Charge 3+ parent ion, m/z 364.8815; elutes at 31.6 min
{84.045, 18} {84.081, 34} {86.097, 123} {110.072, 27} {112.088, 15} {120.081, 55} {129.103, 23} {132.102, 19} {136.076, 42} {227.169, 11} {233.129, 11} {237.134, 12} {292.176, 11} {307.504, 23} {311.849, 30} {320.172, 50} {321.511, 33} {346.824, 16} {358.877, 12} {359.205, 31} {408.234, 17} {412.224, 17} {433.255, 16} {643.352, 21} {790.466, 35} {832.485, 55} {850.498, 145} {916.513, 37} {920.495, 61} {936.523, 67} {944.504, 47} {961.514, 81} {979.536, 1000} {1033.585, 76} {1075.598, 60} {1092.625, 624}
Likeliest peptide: RYLSRREL - 0.99
Mods: none; Chemical formula: C47H81N17O13; Monoisotopic mass: 1091.6200 Da; Error: +2.5 ppm; Matched intensity: 42%; Cleavages seen: 5 of 7; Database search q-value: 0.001
Explained peaks:
{84.045, 18} [imm. E-H2O] {84.081, 34} [?] {86.097, 123} [imm. L/I] {110.072, 27} [?] {112.088, 15} [imm. R-NH3] {120.081, 55} [?] {129.103, 23} [?] {132.102, 19} [y1] {136.076, 42} [imm. Y] {227.169, 11} [?] {233.129, 11} [?] {237.134, 12} [?] {292.176, 11} [a2] {307.504, 23} [?] {311.849, 30} [?] {320.172, 50} [b2] {321.511, 33} [?] {346.824, 16} [?] {358.877, 12} [precursor-H2O+++] {359.205, 31} [precursor-NH3+++] {408.234, 17} [b6-NH3++] {412.224, 17} [?] {433.255, 16} [b3] {643.352, 21} [y5-NH3] {790.466, 35} [?] {832.485, 55} [b6] {850.498, 145} [?] {916.513, 37} [?] {920.495, 61} [?] {936.523, 67} [y7] {944.504, 47} [b7-NH3] {961.514, 81} [b7] {979.536, 1000} [?] {1033.585, 76} [?] {1075.598, 60} [?] {1092.625, 624} [precursor]

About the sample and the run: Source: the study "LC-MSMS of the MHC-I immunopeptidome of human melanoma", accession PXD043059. Taxon: Homo sapiens. Conditions of this sample: extract: MHC class I immunoprecipitated peptides. Digestion enzyme: none used. The mass spectrometer used for acquisition was orbitrap.